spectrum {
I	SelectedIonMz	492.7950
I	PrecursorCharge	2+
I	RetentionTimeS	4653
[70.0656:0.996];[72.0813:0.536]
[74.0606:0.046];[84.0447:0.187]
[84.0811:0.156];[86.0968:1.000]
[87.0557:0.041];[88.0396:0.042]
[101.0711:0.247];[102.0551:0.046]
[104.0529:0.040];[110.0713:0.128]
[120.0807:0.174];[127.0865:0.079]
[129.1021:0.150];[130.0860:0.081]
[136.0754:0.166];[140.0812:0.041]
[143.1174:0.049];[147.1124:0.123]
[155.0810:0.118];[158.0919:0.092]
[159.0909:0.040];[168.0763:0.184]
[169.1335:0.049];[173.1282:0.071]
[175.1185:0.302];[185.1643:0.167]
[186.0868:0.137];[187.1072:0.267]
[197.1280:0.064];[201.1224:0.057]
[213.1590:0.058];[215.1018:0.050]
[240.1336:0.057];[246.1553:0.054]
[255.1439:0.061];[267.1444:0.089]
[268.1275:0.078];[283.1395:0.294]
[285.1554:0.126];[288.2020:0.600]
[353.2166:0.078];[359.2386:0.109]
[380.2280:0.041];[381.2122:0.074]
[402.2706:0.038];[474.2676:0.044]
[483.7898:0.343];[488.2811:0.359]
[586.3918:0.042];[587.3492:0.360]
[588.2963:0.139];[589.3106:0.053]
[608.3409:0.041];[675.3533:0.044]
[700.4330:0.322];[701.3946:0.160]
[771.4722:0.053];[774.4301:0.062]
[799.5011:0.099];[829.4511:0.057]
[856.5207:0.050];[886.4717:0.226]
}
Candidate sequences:
  QGVLVELAR	firm, 99%
Modified residues: none
Elemental formula: C43H77N13O13
Calculated monoisotopic mass: 983.5764 Da
Error: -0.9 ppm
Intensity explained: 50%
Backbone bonds with an ion: 8 of 8
Source protein: Neurochondrin (Ncdn, Q9Z0E0)
Specificity: one end was not made by the enzyme
Interpreted peaks:
imm(V): 72.0813
imm(E-H2O): 84.0447
imm(L/I): 86.0968
a1: 101.0711
imm(E): 102.0551
a2: 158.0919
b2-H2O: 168.0763
y1: 175.1185
int. VL-CO: 185.1643
b2: 186.0868
int. VL: 213.1590
y2: 246.1553
b3-H2O: 267.1444
b3-NH3: 268.1275
b3: 285.1554
y3: 359.2386
b4-H2O: 380.2280
b4-NH3: 381.2122
parent-H2O++: 483.7898
y4: 488.2811
y5: 587.3492
b6-H2O: 608.3409
y6: 700.4330
y7: 799.5011
y8: 856.5207

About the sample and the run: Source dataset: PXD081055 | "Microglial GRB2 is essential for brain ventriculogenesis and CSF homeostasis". The origin of the sample is Mus musculus. Whole brain lysed in RIPA, reduced, alkylated, chloroform/methanol precipitated, LysC/trypsin digested, C18 desalted; nanoLC (nanoACQUITY C18, 180 min gradient) on Q Exactive Plus, data-dependent top-20 HCD, label-free quantification. Experimental condition: material: whole brain; genotype: wild type (Grb2 fl/fl control). Protease for the digest: trypsin. Note that the data were acquired on Q Exactive Plus with HCD fragmentation.